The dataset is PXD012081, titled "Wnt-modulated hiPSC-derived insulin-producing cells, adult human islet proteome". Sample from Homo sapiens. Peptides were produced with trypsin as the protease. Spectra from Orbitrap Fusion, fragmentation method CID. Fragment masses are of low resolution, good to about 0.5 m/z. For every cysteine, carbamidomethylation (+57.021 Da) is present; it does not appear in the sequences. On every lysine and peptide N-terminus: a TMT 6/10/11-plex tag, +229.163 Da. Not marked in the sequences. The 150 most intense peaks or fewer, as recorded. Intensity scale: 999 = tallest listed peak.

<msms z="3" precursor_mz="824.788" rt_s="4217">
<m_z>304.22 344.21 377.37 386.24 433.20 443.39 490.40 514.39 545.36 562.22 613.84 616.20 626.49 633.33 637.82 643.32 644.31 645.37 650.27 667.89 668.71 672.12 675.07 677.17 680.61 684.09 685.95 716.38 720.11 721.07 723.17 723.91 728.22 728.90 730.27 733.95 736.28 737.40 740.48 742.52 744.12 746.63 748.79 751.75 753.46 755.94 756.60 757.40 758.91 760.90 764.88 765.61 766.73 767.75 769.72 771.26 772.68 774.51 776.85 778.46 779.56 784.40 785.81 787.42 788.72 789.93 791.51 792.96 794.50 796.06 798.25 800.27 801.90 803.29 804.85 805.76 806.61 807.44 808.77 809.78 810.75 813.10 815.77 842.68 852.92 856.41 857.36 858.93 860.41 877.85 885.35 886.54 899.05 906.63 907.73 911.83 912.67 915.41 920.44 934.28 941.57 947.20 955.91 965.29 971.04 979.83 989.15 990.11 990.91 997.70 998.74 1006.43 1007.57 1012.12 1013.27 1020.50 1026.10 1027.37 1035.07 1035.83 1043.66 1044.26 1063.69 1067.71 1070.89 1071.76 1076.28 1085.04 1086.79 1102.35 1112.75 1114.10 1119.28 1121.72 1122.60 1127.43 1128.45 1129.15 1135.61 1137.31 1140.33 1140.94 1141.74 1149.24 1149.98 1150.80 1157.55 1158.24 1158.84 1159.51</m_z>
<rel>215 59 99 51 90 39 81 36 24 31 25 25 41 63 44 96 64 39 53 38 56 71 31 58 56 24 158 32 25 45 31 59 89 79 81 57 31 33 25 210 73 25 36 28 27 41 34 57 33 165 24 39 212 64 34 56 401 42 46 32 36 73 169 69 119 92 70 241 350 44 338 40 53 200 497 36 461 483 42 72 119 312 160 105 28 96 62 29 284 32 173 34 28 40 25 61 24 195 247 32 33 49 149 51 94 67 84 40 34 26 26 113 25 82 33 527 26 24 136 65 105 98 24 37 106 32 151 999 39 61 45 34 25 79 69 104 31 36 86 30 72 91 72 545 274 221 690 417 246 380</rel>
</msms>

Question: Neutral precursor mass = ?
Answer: 2471.342 Da = 3 × (m/z − 1.00728).

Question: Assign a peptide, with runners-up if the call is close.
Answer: RQEIEQKLEVQAEEER 0.99

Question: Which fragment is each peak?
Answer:
b14++ 1085.04
b13++ 1020.50
b9++ 807.44
y11++ 794.50
b9-H2O++ 798.25
y7 860.41
b15++ 1149.98
b11++ 920.44
y2 304.22
b8++ 742.52
y13++ 915.41
b5 885.35
b7++ 685.95
b14-H2O++ 1076.28
b12++ 955.91
y15++ 1044.26
b3 643.32
b10++ 856.41
y3 433.20
y10++ 730.27
y5 633.33
b1 386.24
b2 514.39
b5 13C 886.54
y4 562.22

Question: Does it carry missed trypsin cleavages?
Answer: Yes, 2: after R1 and K7.

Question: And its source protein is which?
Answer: Pinin (PNN, Q9H307), residues 170 to 185.